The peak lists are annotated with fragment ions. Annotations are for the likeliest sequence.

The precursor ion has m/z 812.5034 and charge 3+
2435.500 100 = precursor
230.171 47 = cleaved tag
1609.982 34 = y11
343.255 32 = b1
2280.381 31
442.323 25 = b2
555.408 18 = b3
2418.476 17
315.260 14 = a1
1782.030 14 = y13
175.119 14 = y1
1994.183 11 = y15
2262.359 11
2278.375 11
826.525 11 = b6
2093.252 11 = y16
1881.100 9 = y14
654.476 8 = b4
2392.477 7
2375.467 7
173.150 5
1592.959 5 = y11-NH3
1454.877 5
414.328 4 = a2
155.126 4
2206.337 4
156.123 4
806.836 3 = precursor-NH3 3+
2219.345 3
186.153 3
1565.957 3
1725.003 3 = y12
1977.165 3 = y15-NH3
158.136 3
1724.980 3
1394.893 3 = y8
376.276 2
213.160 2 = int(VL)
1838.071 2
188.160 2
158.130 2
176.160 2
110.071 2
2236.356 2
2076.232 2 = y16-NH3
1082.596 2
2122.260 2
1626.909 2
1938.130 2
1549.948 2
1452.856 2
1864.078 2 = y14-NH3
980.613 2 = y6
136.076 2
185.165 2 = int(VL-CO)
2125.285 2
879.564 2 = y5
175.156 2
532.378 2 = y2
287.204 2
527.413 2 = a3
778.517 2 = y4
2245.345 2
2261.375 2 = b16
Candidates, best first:
1) (+229.16)-LVLVGDGGTGK(+229.16)TTFVK(+229.16)R - 0.99
Explained intensity: 71%
Bond coverage: 12 of 16
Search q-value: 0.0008
From protein: GTP-binding nuclear protein Ran (RAN, P62826)
Species: Homo sapiens

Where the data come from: This one is from Homo sapiens. For digestion, trypsin was used. Source instrument: Q Exactive HF-X. Fragment peaks have been charge-reduced to 1+ wherever their charge could be determined.